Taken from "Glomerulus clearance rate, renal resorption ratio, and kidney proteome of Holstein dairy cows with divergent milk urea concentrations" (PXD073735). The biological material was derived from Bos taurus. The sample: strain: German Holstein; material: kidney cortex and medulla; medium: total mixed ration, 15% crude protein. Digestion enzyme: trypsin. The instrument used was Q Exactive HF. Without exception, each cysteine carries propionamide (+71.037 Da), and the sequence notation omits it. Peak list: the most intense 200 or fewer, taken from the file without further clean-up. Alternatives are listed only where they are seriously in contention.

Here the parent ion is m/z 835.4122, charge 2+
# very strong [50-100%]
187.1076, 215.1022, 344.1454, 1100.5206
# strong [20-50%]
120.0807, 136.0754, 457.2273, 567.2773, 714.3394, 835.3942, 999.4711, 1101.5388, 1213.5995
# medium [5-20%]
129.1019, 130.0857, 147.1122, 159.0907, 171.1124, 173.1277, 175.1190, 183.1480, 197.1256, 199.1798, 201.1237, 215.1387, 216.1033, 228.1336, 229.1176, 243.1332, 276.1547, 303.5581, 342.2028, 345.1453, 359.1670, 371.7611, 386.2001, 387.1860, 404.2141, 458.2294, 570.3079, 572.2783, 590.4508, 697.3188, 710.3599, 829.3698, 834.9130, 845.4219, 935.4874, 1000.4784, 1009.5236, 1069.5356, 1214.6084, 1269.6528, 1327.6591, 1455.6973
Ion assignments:
y1 +K	147.1122
y2 +E	276.1547
y3 +Q	404.2141
y4 +Y	567.2773
y5 +F	714.3394
y6 +D	829.3698
y8 +GL	999.4711
y9 +T	1100.5206
y10 +L	1213.5995
b2 +DV	215.1022
b3 +E	344.1454
b4 +L	457.2273
b5 +L	570.3079
y1-H2O	129.1019
y1-NH3	130.0857
y3-H2O	386.2001
y3-NH3	387.1860
y5-NH3	697.3188
b7-H2O	710.3599
a2	187.1076
internal GL	171.1124
internal LT-H2O	197.1256
internal VE-CO	201.1237
internal LT	215.1387
internal VE	229.1176
internal EL	243.1332
internal VEL	342.2028
Imm-F	120.0807
Imm-Y	136.0754
b2 13C	216.1033
b3 13C	345.1453
b4 13C	458.2294
y8 13C	1000.4784
y10 13C	1214.6084
Best hit: DVELLTGLDFYQEK (high)
Bonds covered: 11 of 13
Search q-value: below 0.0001
Source protein: Ectonucleotide pyrophosphatase/phosphodiesterase family member 3 (ENPP3, P15396)
Position in protein: 840-853
Taxon: Bos taurus
Measured neutral mass: 1668.810 Da
Residues whose order the peaks leave open: D1-V2, G7-L8